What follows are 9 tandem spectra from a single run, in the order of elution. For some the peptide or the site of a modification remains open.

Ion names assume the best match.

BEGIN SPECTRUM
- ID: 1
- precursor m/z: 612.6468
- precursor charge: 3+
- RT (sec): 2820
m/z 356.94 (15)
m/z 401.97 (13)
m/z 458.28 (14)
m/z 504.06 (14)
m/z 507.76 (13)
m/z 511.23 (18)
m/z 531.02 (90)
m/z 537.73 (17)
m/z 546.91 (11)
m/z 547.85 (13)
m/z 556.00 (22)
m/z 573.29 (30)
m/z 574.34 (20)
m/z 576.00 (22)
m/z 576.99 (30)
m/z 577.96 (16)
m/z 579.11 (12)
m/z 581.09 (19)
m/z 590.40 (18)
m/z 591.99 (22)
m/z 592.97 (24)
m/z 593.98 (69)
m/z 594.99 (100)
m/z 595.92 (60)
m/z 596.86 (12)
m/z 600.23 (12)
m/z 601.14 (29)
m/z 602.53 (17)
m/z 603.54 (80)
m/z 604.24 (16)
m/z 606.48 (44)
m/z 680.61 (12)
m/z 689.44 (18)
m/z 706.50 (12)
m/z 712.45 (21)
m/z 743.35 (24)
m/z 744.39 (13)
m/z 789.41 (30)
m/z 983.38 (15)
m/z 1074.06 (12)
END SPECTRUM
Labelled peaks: 458.28: y4 or b4, 511.23: b10²⁺, 537.73: b11-H2O²⁺, 546.91: b11²⁺, 573.29: y5, 606.48: prec-H2O³⁺, 689.44: b14²⁺ or y14²⁺, 743.35: y7, 744.39: y7 13C, 789.41: y16²⁺
Possible identities:
* C[+57.0215]PAELAHGANAGLDIAVR isolated at M+1: 0.85
Theoretical neutral mass: 1833.9156 Da | Backbone bonds with an ion: 4 of 17

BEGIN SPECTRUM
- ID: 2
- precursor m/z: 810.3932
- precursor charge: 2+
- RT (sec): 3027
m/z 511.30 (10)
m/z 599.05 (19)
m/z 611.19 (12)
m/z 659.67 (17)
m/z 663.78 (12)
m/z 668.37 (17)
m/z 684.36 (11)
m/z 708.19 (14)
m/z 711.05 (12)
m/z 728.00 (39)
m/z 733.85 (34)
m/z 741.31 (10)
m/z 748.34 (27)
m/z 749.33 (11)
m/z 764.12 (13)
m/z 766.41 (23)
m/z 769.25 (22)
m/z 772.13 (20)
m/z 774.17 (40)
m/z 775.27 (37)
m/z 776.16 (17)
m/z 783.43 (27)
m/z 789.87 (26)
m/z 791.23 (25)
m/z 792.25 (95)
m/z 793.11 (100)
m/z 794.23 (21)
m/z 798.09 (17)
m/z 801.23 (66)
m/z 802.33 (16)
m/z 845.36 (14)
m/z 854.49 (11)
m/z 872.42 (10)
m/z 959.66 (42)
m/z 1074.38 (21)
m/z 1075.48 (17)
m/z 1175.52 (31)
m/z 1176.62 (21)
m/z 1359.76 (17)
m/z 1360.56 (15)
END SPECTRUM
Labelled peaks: 611.19: y5, 774.17: y6 or b7, 801.23: prec-H2O²⁺, 845.36: y7 or b8, 1074.38: y9, 1075.48: y9 13C, 1175.52: y10, 1176.62: y10 13C, 1359.76: y12
Possible identities:
* MQALTTQAYDVYSK isolated at M+1: 0.85
Theoretical neutral mass: 1617.7709 Da | Backbone bonds with an ion: 4 of 13

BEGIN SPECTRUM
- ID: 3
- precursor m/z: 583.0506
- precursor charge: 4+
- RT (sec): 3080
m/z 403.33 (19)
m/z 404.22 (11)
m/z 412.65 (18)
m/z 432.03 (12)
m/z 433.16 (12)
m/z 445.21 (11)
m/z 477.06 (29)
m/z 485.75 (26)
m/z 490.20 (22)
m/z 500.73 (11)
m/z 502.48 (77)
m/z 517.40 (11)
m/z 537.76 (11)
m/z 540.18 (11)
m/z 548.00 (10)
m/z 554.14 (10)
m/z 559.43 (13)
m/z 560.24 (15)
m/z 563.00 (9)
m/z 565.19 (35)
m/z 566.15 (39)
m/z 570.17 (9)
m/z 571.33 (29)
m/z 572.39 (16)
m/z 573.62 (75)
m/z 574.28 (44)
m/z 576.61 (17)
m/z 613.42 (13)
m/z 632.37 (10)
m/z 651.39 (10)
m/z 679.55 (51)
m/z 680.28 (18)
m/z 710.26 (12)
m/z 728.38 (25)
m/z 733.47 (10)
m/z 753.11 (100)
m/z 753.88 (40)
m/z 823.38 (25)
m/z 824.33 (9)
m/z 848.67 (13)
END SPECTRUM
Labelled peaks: 485.75: b9²⁺, 490.20: y4, 502.48: y14³⁺, 566.15: b16³⁺, 632.37: y6, 679.55: y13²⁺, 710.26: b7, 733.47: b14²⁺, 753.11: y14²⁺, 823.38: b8, 824.33: b8 13C, 848.67: b16²⁺
Possible identities:
* NVHSNTGIFGIHTSTEAAFVPK isolated at M+2: 0.90
Theoretical neutral mass: 2326.1706 Da | Backbone bonds with an ion: 6 of 21

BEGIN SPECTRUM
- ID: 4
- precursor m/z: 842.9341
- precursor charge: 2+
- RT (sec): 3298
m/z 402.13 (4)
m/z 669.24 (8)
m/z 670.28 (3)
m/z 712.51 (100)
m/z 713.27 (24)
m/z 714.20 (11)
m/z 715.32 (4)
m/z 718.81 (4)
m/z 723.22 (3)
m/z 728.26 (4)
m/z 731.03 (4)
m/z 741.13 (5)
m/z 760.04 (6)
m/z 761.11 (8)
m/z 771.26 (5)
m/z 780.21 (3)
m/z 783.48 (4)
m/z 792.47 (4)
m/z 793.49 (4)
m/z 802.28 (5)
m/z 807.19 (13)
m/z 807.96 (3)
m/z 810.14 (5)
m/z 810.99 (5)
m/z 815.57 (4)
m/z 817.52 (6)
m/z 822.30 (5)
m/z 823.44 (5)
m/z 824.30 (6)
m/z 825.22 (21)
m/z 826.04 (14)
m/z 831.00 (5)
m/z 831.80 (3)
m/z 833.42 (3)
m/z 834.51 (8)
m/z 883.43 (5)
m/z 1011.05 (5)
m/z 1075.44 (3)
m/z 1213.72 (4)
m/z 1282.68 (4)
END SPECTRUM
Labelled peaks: 402.13: y4, 669.24: y7, 670.28: y7 13C, 712.51: y15²⁺, 833.42: prec-H2O²⁺, 883.43: y9, 1282.68: b13
Possible identities:
* FLPGGEAEDVGPLPGTK isolated at M+1: 0.45

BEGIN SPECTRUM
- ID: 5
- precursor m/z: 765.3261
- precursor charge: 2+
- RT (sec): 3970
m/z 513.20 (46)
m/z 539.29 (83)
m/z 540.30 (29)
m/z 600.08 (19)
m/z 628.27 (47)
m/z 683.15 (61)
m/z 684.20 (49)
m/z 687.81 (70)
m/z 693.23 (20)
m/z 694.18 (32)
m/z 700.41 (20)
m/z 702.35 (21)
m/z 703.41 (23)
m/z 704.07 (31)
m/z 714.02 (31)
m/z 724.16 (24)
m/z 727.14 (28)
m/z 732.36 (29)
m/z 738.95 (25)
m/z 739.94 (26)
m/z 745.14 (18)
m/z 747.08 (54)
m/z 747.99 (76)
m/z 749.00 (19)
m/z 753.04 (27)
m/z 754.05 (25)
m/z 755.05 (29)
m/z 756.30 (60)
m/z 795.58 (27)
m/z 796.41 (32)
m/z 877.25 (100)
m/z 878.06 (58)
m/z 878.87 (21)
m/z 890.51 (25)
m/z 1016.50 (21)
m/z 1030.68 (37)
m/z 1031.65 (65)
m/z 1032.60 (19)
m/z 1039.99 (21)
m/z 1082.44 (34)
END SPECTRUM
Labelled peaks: 513.20: y5, 628.27: y6, 700.41: y12²⁺, 890.51: y8, 1016.50: b8
Possible identities:
* EAMC[+57.0215]FMMDPALGR isolated at M+1: 0.45

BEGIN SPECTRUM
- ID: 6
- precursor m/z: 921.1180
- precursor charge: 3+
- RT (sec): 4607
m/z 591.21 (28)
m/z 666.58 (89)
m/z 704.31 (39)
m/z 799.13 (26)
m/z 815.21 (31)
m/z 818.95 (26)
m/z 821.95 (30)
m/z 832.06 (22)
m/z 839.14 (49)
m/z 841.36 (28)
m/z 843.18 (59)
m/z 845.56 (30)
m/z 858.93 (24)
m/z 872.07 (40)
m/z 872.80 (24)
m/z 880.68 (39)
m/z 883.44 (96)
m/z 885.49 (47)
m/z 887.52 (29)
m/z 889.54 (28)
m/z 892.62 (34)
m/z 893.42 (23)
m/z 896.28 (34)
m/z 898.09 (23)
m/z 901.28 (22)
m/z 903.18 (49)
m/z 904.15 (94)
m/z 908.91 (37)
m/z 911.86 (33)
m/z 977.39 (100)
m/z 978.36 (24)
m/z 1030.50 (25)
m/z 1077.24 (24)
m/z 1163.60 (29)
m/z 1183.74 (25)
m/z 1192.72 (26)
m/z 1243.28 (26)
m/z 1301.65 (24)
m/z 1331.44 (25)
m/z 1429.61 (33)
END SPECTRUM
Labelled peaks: 591.21: y5, 666.58: y13²⁺, 704.31: y6, 799.13: b15²⁺, 815.21: b8, 843.18: b16²⁺, 883.44: b17-H2O²⁺, 892.62: b17²⁺, 977.39: y9, 978.36: y9 13C, 1030.50: y19²⁺, 1163.60: y11, 1192.72: b23²⁺, 1243.28: b24²⁺, 1429.61: b13
Possible identities:
* GMDGLEVIHSFDQPASVSDALTITEK isolated at M+1: 0.90
Theoretical neutral mass: 2759.3324 Da | Backbone bonds with an ion: 10 of 25

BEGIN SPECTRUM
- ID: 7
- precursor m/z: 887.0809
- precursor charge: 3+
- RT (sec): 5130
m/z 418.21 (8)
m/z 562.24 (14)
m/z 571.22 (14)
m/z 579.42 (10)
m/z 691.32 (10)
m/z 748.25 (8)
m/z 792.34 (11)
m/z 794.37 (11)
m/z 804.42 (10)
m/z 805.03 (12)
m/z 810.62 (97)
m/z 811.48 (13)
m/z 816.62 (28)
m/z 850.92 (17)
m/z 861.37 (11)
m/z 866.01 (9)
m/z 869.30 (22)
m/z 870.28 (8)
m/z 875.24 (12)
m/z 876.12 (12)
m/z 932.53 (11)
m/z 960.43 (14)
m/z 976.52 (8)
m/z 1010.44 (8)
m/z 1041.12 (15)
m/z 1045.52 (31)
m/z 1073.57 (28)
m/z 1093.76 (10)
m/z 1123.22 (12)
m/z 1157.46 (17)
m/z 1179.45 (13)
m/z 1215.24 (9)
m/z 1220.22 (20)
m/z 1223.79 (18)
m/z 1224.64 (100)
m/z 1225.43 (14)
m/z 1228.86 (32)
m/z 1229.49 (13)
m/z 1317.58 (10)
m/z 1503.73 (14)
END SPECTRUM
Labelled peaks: 418.21: y4, 571.22: b5, 804.42: y8-H2O, 932.53: a8, 960.43: b8, 1045.52: a9, 1073.57: b9, 1223.79: y21²⁺, 1317.58: b11, 1503.73: b13
Possible identities:
* LVPFNPEYLDESVM[+15.9949]WTESSDVGK isolated at M+1: 0.90
Theoretical neutral mass: 2657.2207 Da | Backbone bonds with an ion: 7 of 22

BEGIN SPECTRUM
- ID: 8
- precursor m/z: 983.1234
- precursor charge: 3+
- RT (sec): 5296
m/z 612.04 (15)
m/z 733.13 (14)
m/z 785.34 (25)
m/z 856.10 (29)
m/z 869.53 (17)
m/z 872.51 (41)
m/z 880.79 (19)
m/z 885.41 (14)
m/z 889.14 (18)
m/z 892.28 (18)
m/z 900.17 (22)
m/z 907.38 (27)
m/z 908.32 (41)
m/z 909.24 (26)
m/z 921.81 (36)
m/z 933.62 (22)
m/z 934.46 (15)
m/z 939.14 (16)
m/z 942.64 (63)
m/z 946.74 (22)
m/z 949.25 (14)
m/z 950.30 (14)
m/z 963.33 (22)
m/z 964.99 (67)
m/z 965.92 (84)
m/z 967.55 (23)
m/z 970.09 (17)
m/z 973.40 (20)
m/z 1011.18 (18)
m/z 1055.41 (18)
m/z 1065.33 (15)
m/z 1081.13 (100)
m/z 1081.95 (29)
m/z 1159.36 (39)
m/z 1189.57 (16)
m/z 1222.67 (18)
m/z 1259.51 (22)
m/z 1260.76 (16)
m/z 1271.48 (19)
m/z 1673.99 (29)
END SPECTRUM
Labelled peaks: 612.04: y10²⁺, 733.13: b14²⁺, 856.10: y14²⁺, 872.51: y7-H2O, 921.81: y15²⁺, 963.33: a10, 973.40: b10-H2O, 1222.67: y10, 1259.51: y22²⁺
Possible identities:
* DVDVESSSATLMETEEGFQPVFFQPR isolated at M+2: 0.40

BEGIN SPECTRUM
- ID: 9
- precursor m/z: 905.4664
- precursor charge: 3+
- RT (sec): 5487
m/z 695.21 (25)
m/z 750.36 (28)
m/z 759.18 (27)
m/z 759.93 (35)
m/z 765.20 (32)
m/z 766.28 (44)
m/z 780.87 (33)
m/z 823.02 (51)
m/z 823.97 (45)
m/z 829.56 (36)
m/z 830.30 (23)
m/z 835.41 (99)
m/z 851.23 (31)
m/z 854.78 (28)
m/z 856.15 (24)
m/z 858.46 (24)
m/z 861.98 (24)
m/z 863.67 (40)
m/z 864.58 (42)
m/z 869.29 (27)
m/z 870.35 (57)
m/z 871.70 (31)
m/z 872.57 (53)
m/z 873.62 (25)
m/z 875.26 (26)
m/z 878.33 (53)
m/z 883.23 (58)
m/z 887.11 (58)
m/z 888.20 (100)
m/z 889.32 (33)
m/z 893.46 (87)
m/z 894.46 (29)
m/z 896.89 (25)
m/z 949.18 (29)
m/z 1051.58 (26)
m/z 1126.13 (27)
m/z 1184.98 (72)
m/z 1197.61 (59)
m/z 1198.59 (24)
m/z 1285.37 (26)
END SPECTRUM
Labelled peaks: 695.21: b13²⁺, 750.36: b14-H2O²⁺, 759.18: b14²⁺, 766.28: b7, 835.41: y7, 883.23: b16²⁺, 949.18: y8, 1184.98: b21²⁺, 1197.61: y10, 1198.59: y10 13C
Possible identities:
* IHIVGVFTEFSGTEFTNFLEVAEK: 0.40

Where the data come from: Proteolysis: trypsin. How were the ions fragmented? By CID. Expect fragment mass errors of up to 0.5 m/z.